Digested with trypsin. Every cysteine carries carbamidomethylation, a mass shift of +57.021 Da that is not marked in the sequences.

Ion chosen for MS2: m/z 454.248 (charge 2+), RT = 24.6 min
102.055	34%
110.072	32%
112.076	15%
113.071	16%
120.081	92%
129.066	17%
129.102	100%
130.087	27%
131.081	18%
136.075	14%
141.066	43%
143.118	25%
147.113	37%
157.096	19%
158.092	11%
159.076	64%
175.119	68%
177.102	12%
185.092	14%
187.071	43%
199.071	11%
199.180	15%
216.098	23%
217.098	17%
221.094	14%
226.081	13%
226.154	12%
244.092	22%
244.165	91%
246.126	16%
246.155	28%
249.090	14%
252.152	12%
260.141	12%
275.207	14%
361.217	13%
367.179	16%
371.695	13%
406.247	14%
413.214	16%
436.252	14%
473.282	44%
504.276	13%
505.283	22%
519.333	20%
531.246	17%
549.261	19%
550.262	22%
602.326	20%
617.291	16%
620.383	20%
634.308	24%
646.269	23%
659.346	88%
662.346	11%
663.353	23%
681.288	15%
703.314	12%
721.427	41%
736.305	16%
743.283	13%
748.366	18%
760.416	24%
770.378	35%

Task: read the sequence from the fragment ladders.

The precursor appears at m/z 454.248 with charge 2+; its neutral mass is 906.481 Da.

In the y series, reading runs from the C-terminus and begins at water plus a proton (19.018):
y1 147.113: +128.095 = K
y2 275.207: +128.094 = K
y3 406.247: +131.040 = M
y4 519.333: +113.086 = L/I
y5 620.383: +101.050 = T
y6 721.427: +101.044 = T
The gap from the last y ion to the whole peptide (MH+) is 186.06, which corresponds to possibly W, or A + D, or E + G (order not shown)

Result: <186.06>TTLMKK, incomplete where a mass is shown. Mass does not tell L from I, so L stands for either.

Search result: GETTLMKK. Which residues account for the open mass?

GE weighs 186.064, for the gap of 186.06.
The whole peptide comes to 906.484 Da, against 906.481 measured.

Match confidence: 0.99
Ions assigned:
- 102.055: Imm-E
- 129.102: y1-18
- 130.087: y1-17
- 147.113: y1
- 159.076: a2
- 187.071: b2
- 275.207: y2
- 361.217: y6^2
- 406.247: y3
- 519.333: y4
- 620.383: y5
- 721.427: y6